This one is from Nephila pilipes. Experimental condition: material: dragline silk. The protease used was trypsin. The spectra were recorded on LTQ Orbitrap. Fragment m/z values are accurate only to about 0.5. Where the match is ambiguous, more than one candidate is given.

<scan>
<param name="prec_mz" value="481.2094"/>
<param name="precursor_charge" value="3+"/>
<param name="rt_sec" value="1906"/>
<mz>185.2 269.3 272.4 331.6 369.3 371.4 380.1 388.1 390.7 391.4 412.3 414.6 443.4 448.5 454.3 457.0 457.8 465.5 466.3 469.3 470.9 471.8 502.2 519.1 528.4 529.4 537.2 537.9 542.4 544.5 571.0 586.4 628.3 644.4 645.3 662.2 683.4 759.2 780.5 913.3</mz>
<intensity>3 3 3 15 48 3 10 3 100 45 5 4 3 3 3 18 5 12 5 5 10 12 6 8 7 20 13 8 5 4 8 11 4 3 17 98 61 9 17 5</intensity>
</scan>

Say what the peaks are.
272.4 [y2]; 369.3 [y3]; 185.2 [y3^2]; 529.4 [y4]; 586.4 [y5]; 683.4 [y6]; 780.5 [y7]; 390.7 [y7^2]; 470.9 [y8^2]; 388.1 [b3]; 502.2 [b4]; 662.2 [b5]; 331.6 [b5^2]; 759.2 [b6]; 380.1 [b6^2]; 913.3 [b8]; 457.0 [b8^2]; 537.2 [b9^2]; 644.4 [b5-H2O]; 645.3 [b5-NH3]; 448.5 [b8-H2O^2]

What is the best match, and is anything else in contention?
C(+57.02)NINC(+57.02)PPGC(+57.02)PPR (99%)

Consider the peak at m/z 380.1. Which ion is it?
You are looking at b6^2 at m/z 380.1, which corresponds to the first 6 residues (CNINCP), charge 2+.

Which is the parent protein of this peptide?
Spider silk-constituting element SpiCE-NMa2A4 (SpiCE-NMa2A4, A0A8X6UKR5), residues 227 to 238.